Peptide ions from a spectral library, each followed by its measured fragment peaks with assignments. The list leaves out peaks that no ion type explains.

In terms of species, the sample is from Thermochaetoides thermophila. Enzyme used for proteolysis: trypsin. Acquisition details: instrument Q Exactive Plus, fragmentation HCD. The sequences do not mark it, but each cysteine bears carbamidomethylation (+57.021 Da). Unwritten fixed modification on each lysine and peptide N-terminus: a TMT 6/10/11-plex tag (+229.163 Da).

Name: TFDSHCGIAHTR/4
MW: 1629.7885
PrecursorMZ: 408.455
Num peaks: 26
110.071 100 imm. H
120.080 13 imm. F
133.043 8 imm. C(cam)
175.119 24 y(1)
198.111 8 y(3)-H2O++
207.116 17 y(3)++
209.103 7 AH internal
218.059 12 CG internal
225.098 10 SH internal
230.170 24 whole tag
242.634 7 y(4)++
276.166 38 y(2)
317.823 7 y(8)+++
331.217 19 b(1)
413.224 33 y(3)
478.286 15 b(2)
484.261 36 y(4)
489.220 9 b(6)++
517.731 18 b(7)++
593.312 66 b(3)
597.345 6 y(5)
654.367 16 y(6)
662.334 9 b(4)-H2O
680.344 32 b(4)
814.398 13 y(7)
817.405 7 b(5)
Match confidence: 99%